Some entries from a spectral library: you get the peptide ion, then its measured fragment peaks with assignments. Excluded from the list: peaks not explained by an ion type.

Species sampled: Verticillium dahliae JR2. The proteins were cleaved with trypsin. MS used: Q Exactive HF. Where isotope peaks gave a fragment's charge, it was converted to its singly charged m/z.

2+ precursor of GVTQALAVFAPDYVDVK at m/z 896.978
129.103 132 a2+
157.097 90 b2+
200.103 75 int QA
212.103 114 int TQ-H2O
213.087 96 int PD
230.114 416 int TQ
246.181 192 y2+
258.145 92 b3+
283.139 87 int TQA-H2O
301.151 274 int TQA
311.171 109 int VTQ-H2O
313.186 91 int QAL
329.182 89 int VTQ
361.208 172 y3+
376.151 148 int PDY
439.230 108 b5-H2O+
440.215 114 b5-NH3+
457.238 192 b5+
460.277 159 y4+
475.221 102 int PDYV
570.323 105 b6+
590.246 554 int PDYVD
623.345 464 y5+
641.368 115 b7+
689.319 107 int PDYVDV
835.420 999 y7+
906.457 421 y8+
1053.527 862 y9+
1152.591 560 y10+
1223.632 687 y11+
Confidence in the match: 99%

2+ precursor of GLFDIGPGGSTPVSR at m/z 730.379
120.081 398 imm F
143.118 160 a2+
171.113 182 b2+
175.119 241 y1+
197.130 59 int PV
201.124 76 int DI-CO
229.119 48 int DI
263.101 66 int FD
318.182 47 b3+
433.208 172 b4+
646.351 52 y6+
760.392 65 y8+
857.445 562 y9+
914.468 999 y10+
1027.545 48 y11+
1142.573 47 y12+
Confidence in the match: 99%